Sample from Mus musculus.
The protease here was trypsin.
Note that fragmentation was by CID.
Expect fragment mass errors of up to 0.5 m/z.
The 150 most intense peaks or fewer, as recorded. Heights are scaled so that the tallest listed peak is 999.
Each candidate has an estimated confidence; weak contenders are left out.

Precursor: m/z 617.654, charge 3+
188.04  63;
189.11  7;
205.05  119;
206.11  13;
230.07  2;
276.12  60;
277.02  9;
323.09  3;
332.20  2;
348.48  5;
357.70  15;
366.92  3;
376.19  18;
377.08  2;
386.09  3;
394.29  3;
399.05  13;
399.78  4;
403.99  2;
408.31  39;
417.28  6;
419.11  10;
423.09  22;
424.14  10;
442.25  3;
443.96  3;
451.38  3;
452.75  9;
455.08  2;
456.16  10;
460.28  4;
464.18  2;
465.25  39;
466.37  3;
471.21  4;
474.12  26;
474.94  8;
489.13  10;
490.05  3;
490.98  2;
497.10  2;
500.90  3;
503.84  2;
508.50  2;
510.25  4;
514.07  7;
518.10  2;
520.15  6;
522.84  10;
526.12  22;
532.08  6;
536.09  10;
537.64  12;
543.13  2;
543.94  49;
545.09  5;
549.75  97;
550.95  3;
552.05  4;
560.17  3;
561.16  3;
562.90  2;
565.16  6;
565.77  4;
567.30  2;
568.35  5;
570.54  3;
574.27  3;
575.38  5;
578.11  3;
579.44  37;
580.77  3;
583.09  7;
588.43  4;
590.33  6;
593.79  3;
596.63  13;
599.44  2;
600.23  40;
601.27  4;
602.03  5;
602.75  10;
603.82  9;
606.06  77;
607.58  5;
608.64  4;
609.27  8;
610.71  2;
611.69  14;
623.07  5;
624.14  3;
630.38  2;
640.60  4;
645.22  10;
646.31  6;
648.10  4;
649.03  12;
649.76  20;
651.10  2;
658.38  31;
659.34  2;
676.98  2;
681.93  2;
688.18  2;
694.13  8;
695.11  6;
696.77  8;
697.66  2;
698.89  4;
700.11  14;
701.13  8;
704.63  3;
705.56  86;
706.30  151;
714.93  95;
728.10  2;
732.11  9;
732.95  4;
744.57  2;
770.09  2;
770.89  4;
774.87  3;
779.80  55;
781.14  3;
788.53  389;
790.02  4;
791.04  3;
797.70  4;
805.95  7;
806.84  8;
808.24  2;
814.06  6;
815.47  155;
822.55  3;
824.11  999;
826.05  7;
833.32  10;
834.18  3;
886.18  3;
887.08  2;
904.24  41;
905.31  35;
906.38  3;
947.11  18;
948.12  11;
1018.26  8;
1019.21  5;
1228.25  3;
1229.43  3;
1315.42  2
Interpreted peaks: y1+ +W 205.05 | y2+ +A 276.12 | y3+ +F 423.09 | y8+ 904.24 | b3+ +(+229.16)-GQE 543.94 | b7++ 474.12 | b9++ +PI 579.44 | b11++ +AS 658.38 | b12++ +I 714.93 | b13++ +F 788.53 | b14++ +A 824.11 | b3-H2O+ 526.12 | b7-H2O++ 465.25 | b12-H2O++ 705.56 | b3+ isotope 545.09
Proposed sequence: (+229.16)-GQETSTNPIASIFAW
Match probability: 90%
Theoretical neutral mass: 1849.9413 Da
Intensity explained: 59%
Bonds covered: 7 of 14
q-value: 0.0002
Protein: Isocitrate dehydrogenase [NADP] cytoplasmic (Idh1, O88844)
Position in protein: 322-336
Protein's organism: Mus musculus
Peptide ends: one end was not made by the enzyme
Residues the ladder does not order: G1-E3, T4-N7, P8-I9, A10-S11